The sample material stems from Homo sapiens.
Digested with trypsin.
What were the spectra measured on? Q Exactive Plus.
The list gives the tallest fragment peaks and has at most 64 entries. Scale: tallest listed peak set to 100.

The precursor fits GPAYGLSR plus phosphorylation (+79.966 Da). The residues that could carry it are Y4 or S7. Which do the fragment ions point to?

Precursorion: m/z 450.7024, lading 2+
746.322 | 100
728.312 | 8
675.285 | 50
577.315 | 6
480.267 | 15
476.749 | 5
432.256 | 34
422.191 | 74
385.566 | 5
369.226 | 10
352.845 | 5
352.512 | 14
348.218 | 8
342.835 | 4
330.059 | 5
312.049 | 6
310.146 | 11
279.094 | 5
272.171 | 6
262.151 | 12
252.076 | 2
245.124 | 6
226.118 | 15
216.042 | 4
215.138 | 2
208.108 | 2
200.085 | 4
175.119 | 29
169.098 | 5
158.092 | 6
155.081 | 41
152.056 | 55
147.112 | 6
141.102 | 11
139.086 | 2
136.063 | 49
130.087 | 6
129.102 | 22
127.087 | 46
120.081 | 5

Answer: Y4 (GPAY[Phospho]GLSR). Compatible with y2 at 262.151 and y4 at 432.256: Y4. Not compatible: S7.

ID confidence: high
Assigned peaks:
- 746.322: y6
- 422.191: y7++
- 675.285: y5
- 127.087: a2
- 155.081: b2
- 432.256: y4
- 175.119: y1
- 226.118: b3
- 262.151: y2
- 141.102: int. PA-CO
- 728.312: y6-H2O
- 158.092: y1-NH3
- 245.124: y2-NH3
- 169.098: int. PA
- 216.042: imm(Y(ph))
- 208.108: b3-H2O